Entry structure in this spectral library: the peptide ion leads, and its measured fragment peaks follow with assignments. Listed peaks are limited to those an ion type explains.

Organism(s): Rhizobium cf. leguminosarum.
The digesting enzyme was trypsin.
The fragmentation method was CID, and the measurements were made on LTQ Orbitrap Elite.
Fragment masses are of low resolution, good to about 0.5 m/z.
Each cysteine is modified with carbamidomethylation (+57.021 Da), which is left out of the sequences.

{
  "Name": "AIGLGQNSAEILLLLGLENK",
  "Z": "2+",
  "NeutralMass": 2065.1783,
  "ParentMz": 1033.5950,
  "mz_array": [373.0, 560.1, 561.2, 673.2, 674.2, 786.3, 787.3, 899.4, 900.3, 913.1, 941.8, 1012.4, 1013.4, 1054.4, 1125.5, 1126.4, 1167.4, 1254.6, 1255.7, 1263.6, 1280.6, 1281.6, 1325.7, 1326.6, 1376.6, 1393.6, 1394.6, 1412.6, 1413.7, 1489.6, 1506.7, 1507.6, 1526.7, 1527.7, 1563.7, 1654.8, 1711.9, 1712.8],
  "intensity_array": [158, 821, 257, 765, 234, 1000, 194, 735, 212, 163, 315, 760, 263, 146, 483, 240, 415, 341, 231, 307, 365, 252, 250, 220, 202, 549, 248, 510, 340, 152, 436, 223, 324, 219, 175, 265, 378, 259],
  "assignment": ["y3-NH3", "y5", "y5 iso1", "y6", "y6 iso1", "y7", "y7 iso1", "y8", "y8 iso1", "y17++", "y18++", "y9", "y9 iso1", "b11", "y10", "y10 iso1", "b12", "y11", "y11 iso1", "b13-NH3", "b13", "b13 iso1", "y12", "y12 iso1", "b14-NH3", "b14", "b14 iso1", "y13", "y13 iso1", "b15-NH3", "b15", "b15 iso1", "y14", "y14 iso1", "b16", "y15", "y16", "y16 iso1"]
}
P(correct): 85%

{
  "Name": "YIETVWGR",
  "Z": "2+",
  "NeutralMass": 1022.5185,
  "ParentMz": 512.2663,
  "mz_array": [249.0, 277.0, 406.0, 418.0, 419.0, 489.1, 503.1, 517.2, 588.2, 606.2, 618.2, 729.3, 747.3, 748.2],
  "intensity_array": [472, 283, 132, 494, 57, 126, 722, 74, 187, 157, 287, 56, 1000, 126],
  "assignment": ["a2", "b2", "b3", "y3", "y3 iso1", "b4-H2O", "precursor-H2O++", "y4", "b5-H2O", "b5", "y5", "y6-H2O", "y6", "y6 iso1"]
}
P(correct): 99%